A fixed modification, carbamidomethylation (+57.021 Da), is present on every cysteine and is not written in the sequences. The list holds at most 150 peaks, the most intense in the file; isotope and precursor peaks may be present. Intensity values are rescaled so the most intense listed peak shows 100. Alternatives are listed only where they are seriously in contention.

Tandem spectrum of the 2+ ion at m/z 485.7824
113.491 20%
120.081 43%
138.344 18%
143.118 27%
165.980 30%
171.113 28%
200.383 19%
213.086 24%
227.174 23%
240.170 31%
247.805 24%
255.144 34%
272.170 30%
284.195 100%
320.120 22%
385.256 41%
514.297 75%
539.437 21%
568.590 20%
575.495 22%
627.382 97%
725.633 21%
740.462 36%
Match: ETIIEIPR
ID confidence: near certain, 99%
Other possibilities: none found
Formula: C43H75N11O14
Precursor error: +0.8 ppm
Share of listed intensity explained: 45%
Bond coverage: 5 of 7
Neutral mass: 969.550 Da
Peak assignments: 272.170 y2+ | 385.256 y3+ | 514.297 y4+ | 627.382 y5+ | 740.462 y6+ | 255.144 y2-NH3+ | 213.086 b2-H2O+ | 227.174 internal-II

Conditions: The sample was sourced from Bacillus amyloliquefaciens. Sample details: strain: Ba168 (CGMCC 6462); material: culture supernatant proteins; medium: inorganic nitrogen medium (glucose, ammonium sulfate); time: 72 h; extract: ammonium sulfate precipitate, tryptic digest. Proteins were digested with trypsin. Recorded on Q Exactive.